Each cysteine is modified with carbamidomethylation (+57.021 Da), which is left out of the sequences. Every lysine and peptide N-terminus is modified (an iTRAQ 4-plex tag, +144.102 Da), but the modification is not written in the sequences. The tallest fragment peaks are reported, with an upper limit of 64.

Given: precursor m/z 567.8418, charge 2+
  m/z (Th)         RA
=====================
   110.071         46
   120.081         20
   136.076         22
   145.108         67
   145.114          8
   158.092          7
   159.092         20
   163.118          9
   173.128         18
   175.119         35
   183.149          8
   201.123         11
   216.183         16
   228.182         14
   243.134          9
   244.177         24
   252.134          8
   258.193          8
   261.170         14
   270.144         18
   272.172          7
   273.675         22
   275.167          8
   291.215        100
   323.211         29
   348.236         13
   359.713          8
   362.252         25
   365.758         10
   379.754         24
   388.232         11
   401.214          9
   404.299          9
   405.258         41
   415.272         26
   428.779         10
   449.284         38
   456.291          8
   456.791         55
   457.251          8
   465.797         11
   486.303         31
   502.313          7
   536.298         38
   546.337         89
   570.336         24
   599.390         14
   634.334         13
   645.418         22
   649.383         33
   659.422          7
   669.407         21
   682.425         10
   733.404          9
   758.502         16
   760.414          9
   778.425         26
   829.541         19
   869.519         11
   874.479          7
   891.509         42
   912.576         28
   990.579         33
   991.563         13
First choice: VLELMNK (confident, 99%)
Modified residues: only the fixed ones | Molecular formula: C45[13C]6H91N11[15N]2O13S | Monoisotopic mass: 1133.6722 Da | Explained intensity: 33% | Bonds covered: 6 of 6 | Protein match: Nuclear pore complex protein Nup93 (Nup93, Q8BJ71) | Organism: Mus musculus | Residues whose order the peaks leave open: none
Fragment assignments: tag ion = 145.108, a1 = 216.183, b1 = 244.177, y1 = 291.215, y2-NH3 = 388.232, y2 = 405.258, b3 = 486.303, y3 = 536.298, b4 = 599.390, y4 = 649.383, y5-H2O = 760.414, y5 = 778.425, y6-NH3 = 874.479, y6 = 891.509

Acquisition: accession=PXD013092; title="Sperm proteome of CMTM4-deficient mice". The analysed material came from Mus musculus. Conditions of this sample: material: sperm; itraq mix: Cmtm4 knockout and wild type. Digestion protease: trypsin. Mass spectrometer used: Q Exactive.